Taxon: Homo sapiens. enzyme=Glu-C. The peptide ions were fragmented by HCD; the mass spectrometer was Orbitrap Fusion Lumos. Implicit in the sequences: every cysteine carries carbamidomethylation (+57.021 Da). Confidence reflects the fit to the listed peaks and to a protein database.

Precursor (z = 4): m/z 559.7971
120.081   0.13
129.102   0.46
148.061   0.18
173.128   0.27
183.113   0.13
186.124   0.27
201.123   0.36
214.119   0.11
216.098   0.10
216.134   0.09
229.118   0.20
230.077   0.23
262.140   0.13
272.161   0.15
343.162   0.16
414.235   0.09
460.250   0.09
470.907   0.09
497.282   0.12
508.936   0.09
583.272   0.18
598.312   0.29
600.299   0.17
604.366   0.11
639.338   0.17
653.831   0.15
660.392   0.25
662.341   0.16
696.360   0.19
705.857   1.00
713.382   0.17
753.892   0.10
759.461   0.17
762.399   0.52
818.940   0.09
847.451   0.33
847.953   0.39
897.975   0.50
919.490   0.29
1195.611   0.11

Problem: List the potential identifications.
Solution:
1. LDNVTGLLSQSDSKSSKLTKD, probability 99%

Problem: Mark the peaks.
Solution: 262.140 is y2; 604.366 is y5; 497.282 is y9^2+; 1195.611 is y11; 598.312 is y11^2+; 662.341 is y12^2+; 705.857 is y13^2+; 470.907 is y13^3+; 762.399 is y14^2+; 818.940 is y15^2+; 847.451 is y16^2+; 897.975 is y17^2+; 229.118 is b2; 343.162 is b3; 600.299 is b6; 713.382 is b7; 653.831 is y12-NH3^2+; 753.892 is y14-NH3^2+; 583.272 is b6-NH3; 696.360 is b7-NH3; 201.123 is a2; 186.124 is internal-NV-CO; 214.119 is internal-NV; 216.098 is internal-SQ; 216.134 is internal-SK; 230.077 is internal-DN; 272.161 is internal-TGL; 847.953 is y16^2+ 13C